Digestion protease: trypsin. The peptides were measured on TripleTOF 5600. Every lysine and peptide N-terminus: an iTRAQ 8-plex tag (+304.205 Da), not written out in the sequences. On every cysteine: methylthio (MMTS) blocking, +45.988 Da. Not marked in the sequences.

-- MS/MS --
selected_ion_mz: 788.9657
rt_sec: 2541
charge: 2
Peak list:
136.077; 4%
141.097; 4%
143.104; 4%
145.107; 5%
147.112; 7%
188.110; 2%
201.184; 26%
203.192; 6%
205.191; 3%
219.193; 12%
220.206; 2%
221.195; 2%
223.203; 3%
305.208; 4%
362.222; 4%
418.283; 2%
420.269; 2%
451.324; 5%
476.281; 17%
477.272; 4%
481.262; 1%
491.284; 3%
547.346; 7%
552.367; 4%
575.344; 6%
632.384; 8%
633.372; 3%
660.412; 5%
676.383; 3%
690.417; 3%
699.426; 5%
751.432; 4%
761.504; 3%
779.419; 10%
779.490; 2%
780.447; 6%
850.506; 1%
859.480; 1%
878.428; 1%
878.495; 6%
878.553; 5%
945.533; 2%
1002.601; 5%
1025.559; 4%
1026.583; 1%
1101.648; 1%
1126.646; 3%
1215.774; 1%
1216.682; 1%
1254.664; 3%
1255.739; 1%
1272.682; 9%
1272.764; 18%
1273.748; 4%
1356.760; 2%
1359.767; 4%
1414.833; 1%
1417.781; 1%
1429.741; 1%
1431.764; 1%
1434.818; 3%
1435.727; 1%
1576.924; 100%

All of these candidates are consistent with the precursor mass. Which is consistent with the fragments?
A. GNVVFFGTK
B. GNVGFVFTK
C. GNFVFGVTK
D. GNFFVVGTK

Selected: B, GNVGFVFTK.

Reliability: 0.98
Peak identities:
mz,ion
451.324,y1
476.281,b2
547.346,a3
552.367,y2
575.344,b3
699.426,y3
780.447,prec-NH3²⁺
850.506,a6
878.495,b6
1002.601,y6
1025.559,b7
1101.648,y7
1576.924,prec